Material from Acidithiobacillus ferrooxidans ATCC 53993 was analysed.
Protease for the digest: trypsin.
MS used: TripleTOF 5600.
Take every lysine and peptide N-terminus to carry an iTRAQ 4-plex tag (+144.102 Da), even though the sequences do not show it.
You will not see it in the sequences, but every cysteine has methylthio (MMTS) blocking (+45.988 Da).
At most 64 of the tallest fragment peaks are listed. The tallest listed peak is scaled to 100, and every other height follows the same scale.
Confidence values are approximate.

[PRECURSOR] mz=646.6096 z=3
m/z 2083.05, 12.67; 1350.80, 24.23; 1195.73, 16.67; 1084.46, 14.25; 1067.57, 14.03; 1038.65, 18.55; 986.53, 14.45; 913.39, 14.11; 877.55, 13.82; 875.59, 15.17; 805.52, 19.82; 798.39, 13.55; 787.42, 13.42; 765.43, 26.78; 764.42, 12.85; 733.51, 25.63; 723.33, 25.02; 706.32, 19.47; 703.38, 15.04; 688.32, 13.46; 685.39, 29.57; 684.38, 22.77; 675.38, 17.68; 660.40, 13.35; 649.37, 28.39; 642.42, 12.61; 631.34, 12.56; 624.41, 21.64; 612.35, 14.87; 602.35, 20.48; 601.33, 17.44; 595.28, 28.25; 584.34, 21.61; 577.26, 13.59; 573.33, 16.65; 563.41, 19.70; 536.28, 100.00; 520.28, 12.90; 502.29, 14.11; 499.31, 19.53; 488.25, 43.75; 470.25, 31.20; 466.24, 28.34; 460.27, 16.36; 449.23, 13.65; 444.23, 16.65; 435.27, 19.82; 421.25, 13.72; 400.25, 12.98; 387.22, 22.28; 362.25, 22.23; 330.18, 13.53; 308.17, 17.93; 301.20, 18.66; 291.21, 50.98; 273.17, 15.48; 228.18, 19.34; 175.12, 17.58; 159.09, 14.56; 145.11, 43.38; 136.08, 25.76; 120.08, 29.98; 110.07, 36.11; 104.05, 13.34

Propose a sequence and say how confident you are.
YLDICDGNMQEGSFR (confidence 99%)

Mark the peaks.
imm M: 104.05
imm F: 120.08
imm Y: 136.08
y1: 175.12
b1: 308.17
b2: 421.25
y4: 466.24
b3: 536.28
y5-18: 577.26
y5: 595.28
b4: 649.37
y6-17: 706.32
y6: 723.33
b6: 913.39
b8: 1084.46